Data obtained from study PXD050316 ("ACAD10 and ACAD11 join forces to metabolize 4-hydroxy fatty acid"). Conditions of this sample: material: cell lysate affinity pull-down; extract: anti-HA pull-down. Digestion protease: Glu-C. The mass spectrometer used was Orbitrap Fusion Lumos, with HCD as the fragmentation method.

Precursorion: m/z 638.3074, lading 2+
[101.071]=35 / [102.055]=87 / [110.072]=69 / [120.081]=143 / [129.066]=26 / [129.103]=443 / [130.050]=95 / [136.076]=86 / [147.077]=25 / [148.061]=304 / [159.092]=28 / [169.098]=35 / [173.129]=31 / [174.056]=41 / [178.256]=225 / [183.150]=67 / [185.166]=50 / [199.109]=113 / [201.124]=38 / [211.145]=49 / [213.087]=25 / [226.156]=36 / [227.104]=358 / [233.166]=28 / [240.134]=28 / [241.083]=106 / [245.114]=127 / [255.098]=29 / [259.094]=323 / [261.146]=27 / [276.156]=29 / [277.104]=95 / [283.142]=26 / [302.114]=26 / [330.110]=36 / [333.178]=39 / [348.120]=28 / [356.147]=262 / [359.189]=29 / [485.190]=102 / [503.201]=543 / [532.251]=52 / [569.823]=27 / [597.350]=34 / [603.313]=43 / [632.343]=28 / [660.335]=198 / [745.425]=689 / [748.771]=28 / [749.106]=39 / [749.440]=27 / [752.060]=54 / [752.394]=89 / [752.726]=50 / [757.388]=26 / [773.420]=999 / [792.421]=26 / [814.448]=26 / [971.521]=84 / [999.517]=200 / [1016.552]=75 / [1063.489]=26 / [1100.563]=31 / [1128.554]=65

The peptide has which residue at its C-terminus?
That is glutamate (E).

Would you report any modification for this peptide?
None to report.

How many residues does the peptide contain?
It contains 11 residues.

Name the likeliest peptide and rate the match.
AMRIMGIPEEE (99%)

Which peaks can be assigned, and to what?
E immonium: 102.055
y1-H2O: 130.050
y1: 148.061
internal IP-CO: 183.150
internal PE-CO: 199.109
internal IP: 211.145
internal PE: 227.104
y2-H2O: 259.094
y2: 277.104
internal PEE: 356.147
b3: 359.189
y4-H2O: 485.190
y4: 503.201
b5: 603.313
a6: 632.343
b6: 660.335
a7: 745.425
b7: 773.420
a9: 971.521
b9: 999.517
a10: 1100.563
b10: 1128.554

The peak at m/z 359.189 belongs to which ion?
At m/z 359.189 the ion is b3, which denotes the first 3 residues (AMR), charge 1+.

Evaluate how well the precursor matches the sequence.
Referenced to the computed m/z of 638.3072, the error is +0.3 ppm.

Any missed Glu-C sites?
2 left uncut: after E9 and E10.